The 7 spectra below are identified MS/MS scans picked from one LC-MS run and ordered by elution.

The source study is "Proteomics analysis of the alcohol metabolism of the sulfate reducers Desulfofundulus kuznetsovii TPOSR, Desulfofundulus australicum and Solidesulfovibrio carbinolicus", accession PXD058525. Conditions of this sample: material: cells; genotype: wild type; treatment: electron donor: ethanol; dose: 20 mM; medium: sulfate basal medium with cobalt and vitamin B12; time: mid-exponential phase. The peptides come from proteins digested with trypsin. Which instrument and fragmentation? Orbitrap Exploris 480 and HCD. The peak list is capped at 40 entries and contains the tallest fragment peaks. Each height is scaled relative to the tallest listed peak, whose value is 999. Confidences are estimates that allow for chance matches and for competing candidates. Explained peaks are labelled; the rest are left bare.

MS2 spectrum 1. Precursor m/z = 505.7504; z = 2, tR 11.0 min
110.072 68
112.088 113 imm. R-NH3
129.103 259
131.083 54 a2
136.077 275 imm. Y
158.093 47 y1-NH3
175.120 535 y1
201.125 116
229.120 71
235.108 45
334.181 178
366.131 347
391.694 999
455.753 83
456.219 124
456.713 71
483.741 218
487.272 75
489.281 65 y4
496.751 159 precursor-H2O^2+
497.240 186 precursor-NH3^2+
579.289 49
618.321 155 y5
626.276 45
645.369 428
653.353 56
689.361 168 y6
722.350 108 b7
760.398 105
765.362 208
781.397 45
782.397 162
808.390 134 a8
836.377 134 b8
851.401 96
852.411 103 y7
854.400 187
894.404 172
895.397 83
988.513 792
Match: SAYAESINR - 99%

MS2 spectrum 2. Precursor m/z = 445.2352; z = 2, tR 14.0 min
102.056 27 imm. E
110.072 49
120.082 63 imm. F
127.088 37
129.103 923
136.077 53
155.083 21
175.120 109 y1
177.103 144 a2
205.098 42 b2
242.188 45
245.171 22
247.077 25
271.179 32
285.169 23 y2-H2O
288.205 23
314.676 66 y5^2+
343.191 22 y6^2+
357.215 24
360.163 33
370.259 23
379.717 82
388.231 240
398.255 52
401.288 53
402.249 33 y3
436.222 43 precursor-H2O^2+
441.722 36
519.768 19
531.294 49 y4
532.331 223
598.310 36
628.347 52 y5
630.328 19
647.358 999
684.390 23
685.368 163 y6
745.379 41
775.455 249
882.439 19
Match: GFGPEVQR - 99%

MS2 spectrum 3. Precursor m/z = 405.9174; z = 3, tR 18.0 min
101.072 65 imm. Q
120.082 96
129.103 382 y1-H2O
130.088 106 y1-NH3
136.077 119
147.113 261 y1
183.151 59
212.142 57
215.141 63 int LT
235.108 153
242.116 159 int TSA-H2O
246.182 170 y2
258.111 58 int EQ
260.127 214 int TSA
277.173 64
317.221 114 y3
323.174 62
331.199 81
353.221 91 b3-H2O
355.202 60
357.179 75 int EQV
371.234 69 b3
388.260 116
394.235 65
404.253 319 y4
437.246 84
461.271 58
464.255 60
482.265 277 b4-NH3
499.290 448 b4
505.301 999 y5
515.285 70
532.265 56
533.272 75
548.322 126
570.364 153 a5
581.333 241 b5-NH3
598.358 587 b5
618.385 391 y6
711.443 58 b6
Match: KLEQVLTSAVK - 99%

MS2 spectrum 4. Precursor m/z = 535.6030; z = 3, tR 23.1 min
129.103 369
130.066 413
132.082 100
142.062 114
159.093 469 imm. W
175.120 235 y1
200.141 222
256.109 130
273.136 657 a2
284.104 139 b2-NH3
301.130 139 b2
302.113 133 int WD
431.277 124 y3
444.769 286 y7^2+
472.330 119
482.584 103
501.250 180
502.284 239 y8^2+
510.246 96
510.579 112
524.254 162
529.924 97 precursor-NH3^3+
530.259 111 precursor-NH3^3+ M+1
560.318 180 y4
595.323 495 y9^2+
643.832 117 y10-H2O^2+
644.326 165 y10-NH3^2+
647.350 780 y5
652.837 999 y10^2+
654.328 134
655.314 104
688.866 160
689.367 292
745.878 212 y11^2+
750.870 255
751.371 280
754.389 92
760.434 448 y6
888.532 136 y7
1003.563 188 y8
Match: NWDWDKLSEQKR - 99%

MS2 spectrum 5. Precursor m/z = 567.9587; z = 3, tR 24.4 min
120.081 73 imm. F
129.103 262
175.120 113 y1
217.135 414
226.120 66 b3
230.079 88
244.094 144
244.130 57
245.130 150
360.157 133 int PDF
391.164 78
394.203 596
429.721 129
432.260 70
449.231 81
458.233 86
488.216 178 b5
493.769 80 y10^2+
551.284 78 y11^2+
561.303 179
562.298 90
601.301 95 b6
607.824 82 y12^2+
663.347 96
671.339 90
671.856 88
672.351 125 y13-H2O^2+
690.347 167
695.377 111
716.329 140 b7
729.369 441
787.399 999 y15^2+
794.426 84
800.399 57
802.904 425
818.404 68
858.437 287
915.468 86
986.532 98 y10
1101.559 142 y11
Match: AGPDFIDPGHHALAAGR - 90%

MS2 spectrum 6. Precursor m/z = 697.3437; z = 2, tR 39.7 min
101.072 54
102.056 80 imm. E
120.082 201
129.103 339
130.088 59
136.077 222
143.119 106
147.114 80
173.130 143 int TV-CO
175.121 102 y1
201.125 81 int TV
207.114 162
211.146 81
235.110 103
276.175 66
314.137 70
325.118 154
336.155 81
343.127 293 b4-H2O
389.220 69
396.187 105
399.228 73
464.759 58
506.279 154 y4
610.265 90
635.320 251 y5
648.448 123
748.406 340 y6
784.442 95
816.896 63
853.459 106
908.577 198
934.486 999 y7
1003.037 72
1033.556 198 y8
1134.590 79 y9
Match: DGSTVWLESMIR - 90%

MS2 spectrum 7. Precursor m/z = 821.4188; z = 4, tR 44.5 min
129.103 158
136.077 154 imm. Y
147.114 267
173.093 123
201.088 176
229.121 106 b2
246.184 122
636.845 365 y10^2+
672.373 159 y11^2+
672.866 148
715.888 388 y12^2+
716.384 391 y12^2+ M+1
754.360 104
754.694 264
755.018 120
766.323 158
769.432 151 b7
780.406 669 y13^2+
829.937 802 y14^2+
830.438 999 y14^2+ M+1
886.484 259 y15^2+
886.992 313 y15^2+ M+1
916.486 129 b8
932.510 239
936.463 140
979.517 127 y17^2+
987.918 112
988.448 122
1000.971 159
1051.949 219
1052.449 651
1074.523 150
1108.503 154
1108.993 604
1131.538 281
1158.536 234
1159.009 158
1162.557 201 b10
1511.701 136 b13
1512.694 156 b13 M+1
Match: EVADRVVFMDYGEIVESAPPLEFFRNPR - 90%